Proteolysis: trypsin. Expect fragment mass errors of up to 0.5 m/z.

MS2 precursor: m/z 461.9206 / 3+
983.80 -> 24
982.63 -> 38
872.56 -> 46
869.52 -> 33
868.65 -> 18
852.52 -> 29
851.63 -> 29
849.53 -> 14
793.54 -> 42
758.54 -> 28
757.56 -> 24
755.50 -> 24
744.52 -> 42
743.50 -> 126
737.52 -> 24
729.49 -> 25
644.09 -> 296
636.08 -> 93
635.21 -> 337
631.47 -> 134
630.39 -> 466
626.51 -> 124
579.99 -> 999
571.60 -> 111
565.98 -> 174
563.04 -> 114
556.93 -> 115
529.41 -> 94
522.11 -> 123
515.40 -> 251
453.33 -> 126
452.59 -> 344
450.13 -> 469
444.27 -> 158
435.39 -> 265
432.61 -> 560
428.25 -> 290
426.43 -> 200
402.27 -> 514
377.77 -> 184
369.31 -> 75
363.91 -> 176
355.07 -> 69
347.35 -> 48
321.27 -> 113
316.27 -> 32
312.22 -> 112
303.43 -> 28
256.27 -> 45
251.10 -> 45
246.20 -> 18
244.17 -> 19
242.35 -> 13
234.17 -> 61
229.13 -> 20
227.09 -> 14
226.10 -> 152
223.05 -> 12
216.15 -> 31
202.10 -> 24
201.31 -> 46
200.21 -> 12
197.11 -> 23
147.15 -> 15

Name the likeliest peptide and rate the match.
PQTGKEIDIPASK, 99%

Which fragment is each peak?
y1+	147.15
y2+	234.17
y4+	402.27
y5+	515.40
y6+	630.39
y7+	743.50
y8+	872.56
y10++	529.41
y11++	579.99
y12++	644.09
b2+	226.10
b6++	321.27
b7++	377.77
b8+	869.52
b8++	435.39
y2-H2O+	216.15
b6-H2O++	312.22
b7-NH3+	737.52
b8-NH3+	852.52
b8-H2O++	426.43
y6+ isotope	631.47
y7+ isotope	744.52

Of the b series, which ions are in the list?
b2, b6, b7 and b8.